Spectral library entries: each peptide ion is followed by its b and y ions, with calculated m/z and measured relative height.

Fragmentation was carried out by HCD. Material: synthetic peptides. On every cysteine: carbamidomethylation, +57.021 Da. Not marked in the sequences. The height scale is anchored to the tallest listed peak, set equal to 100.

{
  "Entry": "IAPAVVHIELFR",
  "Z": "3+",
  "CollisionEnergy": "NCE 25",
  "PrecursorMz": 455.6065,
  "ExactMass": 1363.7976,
  "mz": [1083.631, 1012.594, 913.525, 814.457, 688.414, 677.398, 626.364, 590.846, 564.314, 542.319, 506.801, 457.266, 452.287, 435.271, 407.732, 353.218, 339.203, 322.187, 282.181, 185.128, 175.119],
  "ab": [1, 2, 7, 13, 1, 9, 15, 100, 12, 26, 17, 8, 1, 5, 11, 1, 5, 2, 1, 27, 2],
  "ann": ["y9", "y8", "y7", "y6", "b7", "y5", "y11++", "y10++", "y4", "y9++", "y8++", "y7++", "b5", "y3", "y6++", "b4", "y5++", "y2", "b3", "b2", "y1"]
}

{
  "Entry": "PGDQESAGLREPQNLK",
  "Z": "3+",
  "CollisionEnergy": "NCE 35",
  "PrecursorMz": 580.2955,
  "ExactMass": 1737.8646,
  "mz": [821.413, 792.902, 740.345, 735.389, 683.323, 671.360, 619.294, 606.838, 570.768, 527.210, 398.167, 374.240, 270.108, 260.197, 155.081, 147.113],
  "ab": [100, 22, 37, 24, 27, 31, 8, 28, 22, 8, 12, 7, 27, 24, 56, 70],
  "ann": ["y15++", "y14++", "b14++", "y13++", "b13++", "y12++", "b12++", "y11++", "b11++", "b5", "b4", "y3", "b3", "y2", "b2", "y1"]
}

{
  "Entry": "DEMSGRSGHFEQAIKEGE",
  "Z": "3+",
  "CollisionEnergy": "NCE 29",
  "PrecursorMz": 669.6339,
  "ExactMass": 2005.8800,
  "mz": [957.384, 903.442, 881.912, 820.325, 816.392, 774.399, 773.341, 716.799, 681.281, 646.341, 617.251, 594.288, 575.304, 552.730, 479.196, 462.219, 245.077, 205.082, 148.060],
  "ab": [30, 24, 46, 22, 54, 21, 27, 90, 49, 33, 54, 20, 27, 22, 71, 49, 89, 24, 100],
  "ann": ["b9", "y8", "y16++", "b8", "y15++", "y7", "b14++", "b13++", "b12++", "y6", "b11++", "y10++", "y5", "b10++", "b9++", "y4", "b2", "y2", "y1"]
}

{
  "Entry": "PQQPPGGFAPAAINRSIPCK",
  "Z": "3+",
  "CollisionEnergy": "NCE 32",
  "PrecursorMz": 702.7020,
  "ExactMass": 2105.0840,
  "mz": [1655.869, 1558.816, 1502.786, 1501.794, 1444.773, 1297.704, 1226.667, 1129.615, 1119.558, 1058.578, 987.540, 940.994, 880.431, 876.964, 874.456, 851.955, 828.438, 809.394, 779.912, 760.413, 751.897, 751.401, 722.890, 662.326, 649.356, 613.837, 565.311, 529.792, 517.280, 451.230, 404.196, 354.177, 307.143, 226.119, 147.113],
  "ab": [3, 2, 1, 1, 1, 5, 28, 3, 1, 4, 5, 1, 5, 100, 5, 2, 25, 3, 4, 1, 2, 3, 1, 3, 4, 12, 1, 1, 1, 4, 39, 41, 6, 63, 5],
  "ann": ["y16", "y15", "b15", "y14", "y13", "y12", "y11", "y10", "b12", "y9", "y8", "y18++", "b9", "y17++", "y7", "b17++", "y16++", "b8", "y15++", "y6", "b15++", "y14++", "y13++", "b7", "y12++", "y11++", "y10++", "y9++", "y4", "b4", "y3", "b3", "y2", "b2", "y1"]
}

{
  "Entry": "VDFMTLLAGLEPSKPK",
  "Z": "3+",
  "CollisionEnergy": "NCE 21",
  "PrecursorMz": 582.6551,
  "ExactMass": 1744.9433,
  "mz": [948.486, 926.531, 855.493, 823.945, 766.431, 707.343, 692.897, 685.388, 627.377, 576.853, 556.345, 520.311, 463.769, 362.171, 278.676, 244.166, 215.103],
  "ab": [2, 3, 2, 50, 100, 1, 24, 3, 27, 5, 9, 2, 2, 7, 2, 2, 28],
  "ann": ["b9", "y9", "y8", "y15++", "y14++", "b6", "y13++", "y6", "y12++", "y11++", "y5", "y10++", "y9++", "b3", "y5++", "y2", "b2"]
}